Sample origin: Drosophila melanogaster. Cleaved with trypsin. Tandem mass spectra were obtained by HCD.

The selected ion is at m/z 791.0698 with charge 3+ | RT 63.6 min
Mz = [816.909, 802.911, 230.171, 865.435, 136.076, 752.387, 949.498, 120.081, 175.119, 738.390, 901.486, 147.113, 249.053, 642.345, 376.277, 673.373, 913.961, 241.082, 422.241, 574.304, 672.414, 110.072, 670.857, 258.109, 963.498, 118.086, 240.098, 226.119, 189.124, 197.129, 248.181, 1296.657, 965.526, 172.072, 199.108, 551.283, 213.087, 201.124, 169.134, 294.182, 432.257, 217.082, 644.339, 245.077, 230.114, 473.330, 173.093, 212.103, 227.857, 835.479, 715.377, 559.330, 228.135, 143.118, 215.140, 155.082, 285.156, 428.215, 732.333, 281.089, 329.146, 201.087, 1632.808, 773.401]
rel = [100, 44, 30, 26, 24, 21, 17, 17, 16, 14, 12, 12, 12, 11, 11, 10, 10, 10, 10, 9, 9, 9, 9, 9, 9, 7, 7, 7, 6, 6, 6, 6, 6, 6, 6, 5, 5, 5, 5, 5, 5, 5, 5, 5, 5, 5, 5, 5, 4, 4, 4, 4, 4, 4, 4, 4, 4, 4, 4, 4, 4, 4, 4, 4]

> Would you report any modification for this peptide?
Yes, this peptide has a TMT 6/10/11-plex tag on the N-terminus.

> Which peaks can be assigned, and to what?
118.086: y_1
189.124: y_2
642.345: y_6
574.304: b_4
673.373: b_5
901.486: b_7
670.857: b_11++
752.387: b_12++
1632.808: b_13
816.909: b_13++
865.435: b_14++
913.961: b_15++
963.498: b_16++
428.215: y_4-H2O
169.134: int. PV-CO
173.093: int. EA-CO
197.129: int. PV
201.087: int. EA
228.135: int. VQ
230.114: int. QE-CO
240.098: int. QE-H2O
258.109: int. QE
294.182: int. PPV
329.146: int. QEA
422.241: int. PPVQ
551.283: int. PPVQE
136.076: imm. Y
230.171: whole tag

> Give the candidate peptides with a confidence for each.
1. [TMT6plex]-SEGAVIDRPEGYEPPVQEAV, probability 99%

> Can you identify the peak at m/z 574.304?
Peak m/z 574.304 -> b_4: the first 4 residues (SEGA), charge 1+.